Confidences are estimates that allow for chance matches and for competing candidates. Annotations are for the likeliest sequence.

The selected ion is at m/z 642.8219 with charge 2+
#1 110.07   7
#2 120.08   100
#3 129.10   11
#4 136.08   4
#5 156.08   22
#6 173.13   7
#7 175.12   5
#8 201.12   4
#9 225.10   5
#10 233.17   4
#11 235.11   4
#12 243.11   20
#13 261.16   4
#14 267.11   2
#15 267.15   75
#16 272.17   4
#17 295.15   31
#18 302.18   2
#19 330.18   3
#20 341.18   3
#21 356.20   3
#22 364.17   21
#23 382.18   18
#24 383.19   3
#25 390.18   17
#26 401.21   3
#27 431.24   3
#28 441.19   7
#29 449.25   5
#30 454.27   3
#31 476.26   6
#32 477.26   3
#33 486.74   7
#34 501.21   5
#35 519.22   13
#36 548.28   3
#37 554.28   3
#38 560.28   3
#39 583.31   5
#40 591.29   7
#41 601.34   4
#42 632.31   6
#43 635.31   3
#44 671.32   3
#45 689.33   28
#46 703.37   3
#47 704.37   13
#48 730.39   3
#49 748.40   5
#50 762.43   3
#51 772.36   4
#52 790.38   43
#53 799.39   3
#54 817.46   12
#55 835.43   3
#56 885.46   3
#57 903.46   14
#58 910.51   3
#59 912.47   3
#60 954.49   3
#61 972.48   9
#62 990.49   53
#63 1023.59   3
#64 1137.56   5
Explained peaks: 110.07: imm H, 120.08: imm F, 156.08: y1+, 173.13: internal SL-CO, 201.12: internal SL, 225.10: y2-H2O+, 235.11: internal FS, 243.11: y2+, 267.15: a2+, 295.15: b2+, 364.17: b3-H2O+, 382.18: b3+, 390.18: y3+, 401.21: internal TGLE, 477.26: b4-H2O+, 486.74: y9-H2O++, 501.21: y4-H2O+, 519.22: y4+, 560.28: y10-H2O++, 632.31: y5+, 671.32: y6-H2O+, 689.33: y6+, 748.40: b7-H2O+, 772.36: y7-H2O+, 790.38: y7+, 885.46: y8-H2O+, 903.46: y8+, 972.48: y9-H2O+, 990.49: y9+, 1137.56: y10+
Putative IDs:
* FFSLTGLEFSH	secure, 99%
PTMs: none
Elemental formula: C62H85N13O17
Theoretical neutral mass: 1283.6186 Da
Share of listed intensity explained: 78%
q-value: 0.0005
Protein match: Sulfite reductase, dissimilatory-type subunit beta (dsvB, P45575)
Protein positions: 349-359
Specificity: one end was not made by the enzyme
Stretches of unproven order: none

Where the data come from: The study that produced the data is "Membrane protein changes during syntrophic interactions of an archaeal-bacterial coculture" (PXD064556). The study's record names Nitratidesulfovibrio vulgaris str. Hildenborough and Methanococcus maripaludis S2. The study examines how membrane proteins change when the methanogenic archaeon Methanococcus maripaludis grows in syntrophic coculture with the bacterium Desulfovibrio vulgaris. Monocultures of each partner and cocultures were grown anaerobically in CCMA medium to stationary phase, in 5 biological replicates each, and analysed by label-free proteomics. Experimental condition: material: whole cells; medium: CCMA medium, anaerobic, 37 °C; time: stationary phase. Digestion of the proteins employed trypsin. Measured on Orbitrap Exploris 480 (HCD).